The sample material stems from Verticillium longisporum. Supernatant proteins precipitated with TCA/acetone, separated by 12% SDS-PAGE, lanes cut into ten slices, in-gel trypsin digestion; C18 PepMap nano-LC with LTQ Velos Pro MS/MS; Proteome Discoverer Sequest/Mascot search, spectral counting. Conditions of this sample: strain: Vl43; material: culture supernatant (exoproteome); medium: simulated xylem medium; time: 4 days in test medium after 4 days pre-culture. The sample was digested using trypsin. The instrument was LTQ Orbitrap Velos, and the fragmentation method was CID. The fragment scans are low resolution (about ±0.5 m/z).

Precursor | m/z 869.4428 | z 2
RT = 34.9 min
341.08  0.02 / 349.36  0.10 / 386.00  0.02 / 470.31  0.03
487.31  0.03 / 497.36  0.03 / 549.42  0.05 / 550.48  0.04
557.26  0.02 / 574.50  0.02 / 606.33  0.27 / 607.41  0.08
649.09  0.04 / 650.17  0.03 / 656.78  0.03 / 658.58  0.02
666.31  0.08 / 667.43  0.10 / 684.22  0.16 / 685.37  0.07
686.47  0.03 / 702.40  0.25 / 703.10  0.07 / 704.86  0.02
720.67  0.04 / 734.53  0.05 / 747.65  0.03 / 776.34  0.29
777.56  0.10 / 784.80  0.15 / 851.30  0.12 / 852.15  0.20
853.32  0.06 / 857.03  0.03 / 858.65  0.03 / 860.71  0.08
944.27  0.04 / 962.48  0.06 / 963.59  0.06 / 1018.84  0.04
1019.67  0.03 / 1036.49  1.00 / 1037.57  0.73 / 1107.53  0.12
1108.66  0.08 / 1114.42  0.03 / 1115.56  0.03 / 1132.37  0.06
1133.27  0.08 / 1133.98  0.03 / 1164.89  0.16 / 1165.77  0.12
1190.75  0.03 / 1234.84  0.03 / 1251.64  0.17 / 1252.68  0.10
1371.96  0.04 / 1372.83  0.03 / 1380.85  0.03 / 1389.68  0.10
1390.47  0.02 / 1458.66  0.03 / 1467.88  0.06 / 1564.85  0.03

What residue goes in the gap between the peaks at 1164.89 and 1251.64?
gap=86.75; residue=serine (S); residue mass=87.03

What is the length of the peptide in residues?
It has 18 residues.

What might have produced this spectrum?
AVTSQSGAPYGLGSLSSR
Match confidence: 0.99
Other contenders: none close

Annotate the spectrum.
  341.08 b4-H2O
  349.36 y3
  487.31 b5
  549.42 y5
  557.26 b6-NH3
  606.33 y6
  607.41 y6 isotope
  684.22 b8-H2O
  702.40 b8
  776.34 y8
  784.80 y16++
  860.71 precursor-H2O++
  962.48 b10
  1036.49 y10
  1037.57 y10 isotope
  1107.53 y11
  1108.66 y11 isotope
  1114.42 b12-H2O
  1132.37 b12
  1164.89 y12
  1165.77 y12 isotope
  1251.64 y13
  1252.68 y13 isotope
  1389.68 b15
  1458.66 b16-H2O

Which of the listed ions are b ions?
b5, b8, b10, b12 and b15.

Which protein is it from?
Peptidase S8/S53 domain-containing protein (BN1708_002574, A0A0G4KTS2), residues 124 to 141 (other genes whose proteins hold it: 3).